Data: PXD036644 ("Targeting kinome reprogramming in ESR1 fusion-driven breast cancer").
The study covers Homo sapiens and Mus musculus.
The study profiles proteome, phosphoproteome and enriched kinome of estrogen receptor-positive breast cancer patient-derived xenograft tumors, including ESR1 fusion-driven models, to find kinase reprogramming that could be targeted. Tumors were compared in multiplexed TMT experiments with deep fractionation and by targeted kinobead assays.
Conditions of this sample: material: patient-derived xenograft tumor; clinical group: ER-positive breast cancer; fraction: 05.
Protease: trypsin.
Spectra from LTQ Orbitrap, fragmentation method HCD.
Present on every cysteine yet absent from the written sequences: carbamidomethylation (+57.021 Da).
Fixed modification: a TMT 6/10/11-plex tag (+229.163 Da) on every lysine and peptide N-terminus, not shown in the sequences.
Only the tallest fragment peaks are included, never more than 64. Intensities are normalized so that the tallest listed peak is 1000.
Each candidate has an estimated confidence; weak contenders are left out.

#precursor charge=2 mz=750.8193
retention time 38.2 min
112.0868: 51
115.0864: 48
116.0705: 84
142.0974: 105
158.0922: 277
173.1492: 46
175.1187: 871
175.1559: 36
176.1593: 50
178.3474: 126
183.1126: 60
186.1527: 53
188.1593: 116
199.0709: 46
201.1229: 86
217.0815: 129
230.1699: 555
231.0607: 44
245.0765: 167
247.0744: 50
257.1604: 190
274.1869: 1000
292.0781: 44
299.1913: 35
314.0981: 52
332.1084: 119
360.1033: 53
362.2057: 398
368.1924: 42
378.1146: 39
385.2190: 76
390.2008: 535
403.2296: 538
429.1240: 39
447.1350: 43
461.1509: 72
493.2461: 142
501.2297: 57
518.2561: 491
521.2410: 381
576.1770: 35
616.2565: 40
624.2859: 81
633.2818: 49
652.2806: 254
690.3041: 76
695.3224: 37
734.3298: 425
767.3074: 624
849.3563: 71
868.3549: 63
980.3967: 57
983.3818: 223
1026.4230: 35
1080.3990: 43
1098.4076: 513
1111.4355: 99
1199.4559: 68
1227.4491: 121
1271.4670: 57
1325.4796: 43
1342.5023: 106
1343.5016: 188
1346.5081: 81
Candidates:
1. CMMDTDDEVR, probability 99%
Chemical formula: C55[13C]4H98N15[15N]O23S3; Monoisotopic mass: 1499.6257 Da; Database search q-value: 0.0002; Neutral mass: 1499.624 Da; Residues the ladder does not order: none
Fragment ions:
112.0868: 51 imm(R-NH3)
115.0864: 48 ?
116.0705: 84 ?
142.0974: 105 ?
158.0922: 277 y1-NH3
173.1492: 46 ?
175.1187: 871 y1
175.1559: 36 ?
176.1593: 50 ?
178.3474: 126 ?
183.1126: 60 ?
186.1527: 53 ?
188.1593: 116 ?
199.0709: 46 int(DT-H2O)
201.1229: 86 ?
217.0815: 129 int(DT)
230.1699: 555 whole tag
231.0607: 44 int(DD)
245.0765: 167 int(DE)
247.0744: 50 int(MD)
257.1604: 190 y2-NH3
274.1869: 1000 y2
292.0781: 44 ?
299.1913: 35 ?
314.0981: 52 int(DTD-H2O)
332.1084: 119 int(DTD)
360.1033: 53 int(DDE)
362.2057: 398 a1
368.1924: 42 ?
378.1146: 39 int(MMD)
385.2190: 76 y3-H2O
390.2008: 535 b1
403.2296: 538 y3
429.1240: 39 ?
447.1350: 43 int(DTDD)
461.1509: 72 int(TDDE)
493.2461: 142 a2
501.2297: 57 y4-NH3
518.2561: 491 y4
521.2410: 381 b2
576.1770: 35 ?
616.2565: 40 y5-NH3
624.2859: 81 a3
633.2818: 49 y5
652.2806: 254 b3
690.3041: 76 ?
695.3224: 37 ?
734.3298: 425 y6
767.3074: 624 b4
849.3563: 71 y7
868.3549: 63 b5
980.3967: 57 y8
983.3818: 223 b6
1026.4230: 35 ?
1080.3990: 43 b7-H2O
1098.4076: 513 b7
1111.4355: 99 y9
1199.4559: 68 a8
1227.4491: 121 b8
1271.4670: 57 ?
1325.4796: 43 ?
1342.5023: 106 ?
1343.5016: 188 ?
1346.5081: 81 ?